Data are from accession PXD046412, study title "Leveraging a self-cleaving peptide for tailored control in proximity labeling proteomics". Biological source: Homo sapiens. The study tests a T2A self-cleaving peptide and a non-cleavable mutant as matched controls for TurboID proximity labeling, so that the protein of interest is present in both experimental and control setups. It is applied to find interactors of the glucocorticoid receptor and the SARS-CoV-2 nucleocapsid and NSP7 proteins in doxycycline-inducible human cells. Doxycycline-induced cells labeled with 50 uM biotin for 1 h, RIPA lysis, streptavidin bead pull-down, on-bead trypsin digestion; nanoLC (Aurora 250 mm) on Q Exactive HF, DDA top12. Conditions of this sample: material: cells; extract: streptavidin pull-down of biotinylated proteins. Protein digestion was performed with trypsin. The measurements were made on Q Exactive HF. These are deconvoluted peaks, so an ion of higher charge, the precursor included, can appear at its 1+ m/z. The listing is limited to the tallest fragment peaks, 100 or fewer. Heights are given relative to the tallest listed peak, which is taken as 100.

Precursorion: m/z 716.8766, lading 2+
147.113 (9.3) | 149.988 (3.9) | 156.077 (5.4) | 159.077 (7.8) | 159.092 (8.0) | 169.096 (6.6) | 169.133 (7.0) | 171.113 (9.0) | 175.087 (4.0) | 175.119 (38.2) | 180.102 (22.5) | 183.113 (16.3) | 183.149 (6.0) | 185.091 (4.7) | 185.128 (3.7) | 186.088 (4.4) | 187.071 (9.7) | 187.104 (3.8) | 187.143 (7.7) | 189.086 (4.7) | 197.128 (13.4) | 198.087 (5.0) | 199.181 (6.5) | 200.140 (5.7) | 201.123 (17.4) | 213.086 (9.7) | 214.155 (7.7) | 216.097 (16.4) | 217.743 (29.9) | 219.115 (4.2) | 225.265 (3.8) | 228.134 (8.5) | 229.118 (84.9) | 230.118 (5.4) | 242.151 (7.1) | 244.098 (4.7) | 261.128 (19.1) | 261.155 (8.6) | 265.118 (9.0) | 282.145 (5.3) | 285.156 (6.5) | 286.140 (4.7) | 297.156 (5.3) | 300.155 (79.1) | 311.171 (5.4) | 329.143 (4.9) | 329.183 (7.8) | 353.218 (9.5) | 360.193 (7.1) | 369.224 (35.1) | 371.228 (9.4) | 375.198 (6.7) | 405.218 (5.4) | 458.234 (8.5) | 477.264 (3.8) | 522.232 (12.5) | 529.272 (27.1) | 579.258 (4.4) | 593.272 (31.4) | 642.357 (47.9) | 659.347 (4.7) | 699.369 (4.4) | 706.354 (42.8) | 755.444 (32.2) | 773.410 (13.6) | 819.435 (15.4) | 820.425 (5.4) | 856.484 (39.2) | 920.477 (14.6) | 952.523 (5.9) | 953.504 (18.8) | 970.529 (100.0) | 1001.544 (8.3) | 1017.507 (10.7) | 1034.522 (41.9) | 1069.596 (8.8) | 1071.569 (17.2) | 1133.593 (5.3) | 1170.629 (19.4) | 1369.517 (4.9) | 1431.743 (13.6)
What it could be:
- LDAVNTLLAM[Oxidation]AER | high
Modified residues: oxidation on M10; Molecular formula: C60H105N17O21S; Theoretical neutral mass: 1431.7392 Da; Precursor error: -0.4 ppm; Share of listed intensity explained: 58%
Matched peaks: 175.119 = y1, 201.123 = a2, 229.118 = b2, 282.145 = b3-H2O, 285.156 = int(AVN), 286.140 = int(DAV), 300.155 = b3, 311.171 = int(NTL-H2O), 329.183 = int(NTL), 375.198 = y3, 458.234 = y4-CH4SO, 522.232 = y4, 529.272 = y5-CH4SO, 593.272 = y5, 642.357 = y6-CH4SO, 706.354 = y6, 755.444 = y7-CH4SO, 819.435 = y7, 856.484 = y8-CH4SO, 920.477 = y8, 970.529 = y9-CH4SO, 1017.507 = y9-NH3, 1034.522 = y9, 1069.596 = y10-CH4SO, 1133.593 = y10